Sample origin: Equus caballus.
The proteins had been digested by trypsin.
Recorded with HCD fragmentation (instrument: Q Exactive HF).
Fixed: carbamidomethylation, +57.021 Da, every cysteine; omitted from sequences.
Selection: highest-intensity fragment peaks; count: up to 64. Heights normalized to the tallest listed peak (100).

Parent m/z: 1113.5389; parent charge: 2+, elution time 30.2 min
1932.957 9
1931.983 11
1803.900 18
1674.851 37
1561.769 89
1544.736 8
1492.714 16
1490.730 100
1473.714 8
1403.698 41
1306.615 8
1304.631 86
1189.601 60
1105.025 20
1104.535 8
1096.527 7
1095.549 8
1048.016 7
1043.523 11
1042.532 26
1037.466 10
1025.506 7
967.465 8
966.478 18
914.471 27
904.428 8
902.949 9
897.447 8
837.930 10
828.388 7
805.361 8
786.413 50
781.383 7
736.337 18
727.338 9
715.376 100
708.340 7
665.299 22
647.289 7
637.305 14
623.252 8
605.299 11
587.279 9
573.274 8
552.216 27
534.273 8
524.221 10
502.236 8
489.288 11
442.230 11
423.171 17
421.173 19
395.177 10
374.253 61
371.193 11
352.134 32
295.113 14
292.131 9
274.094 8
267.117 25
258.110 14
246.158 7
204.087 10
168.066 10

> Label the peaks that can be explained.
374.25 y3 +ARK
715.38 y6 +PED
786.41 y7 +A
914.47 y8 +Q
1042.53 y9 +Q
1189.60 y10 +F
1304.63 y11 +D
1403.70 y12 +V
1490.73 y13 +S
1561.77 y14 +A
781.38 y14 2+
1674.85 y15 +L
837.93 y15 2+
1803.90 y16 +E
966.48 y18 2+ +GA
1048.02 y19 2+ +Y
295.11 b2 +MY
352.13 b3 +G
423.17 b4 +A
552.22 b5 +E
665.30 b6 +L
736.34 b7 +A
1037.47 b10 +SVD
897.45 y8-NH3
1025.51 y9-NH3
1473.71 y13-NH3
1544.74 y14-NH3
647.29 b6-H2O
805.36 b8-H2O
904.43 b9-H2O
267.12 a2
395.18 a4
524.22 a5
637.31 a6
708.34 a7
1104.54 precursor-H2O 2+
1105.03 precursor-NH3 2+
258.11 GAE internal
292.13 YGA internal
371.19 GAEL internal
421.17 YGAE internal

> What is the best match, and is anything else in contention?
MYGAELASVDFQQAPEDARK
Assignment confidence: secure

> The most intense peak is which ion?
The peak at m/z 715.376 is assigned to y6, which represents the last 6 residues (PEDARK), charge 1+.

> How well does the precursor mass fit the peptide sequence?
+9.4 ppm, based on a calculated m/z of 1113.5284.

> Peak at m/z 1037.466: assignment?
m/z 1037.466, ion b10, the first 10 residues (MYGAELASVD), charge 1+.

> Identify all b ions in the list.
b2, b3, b4, b5, b6, b7 and b10.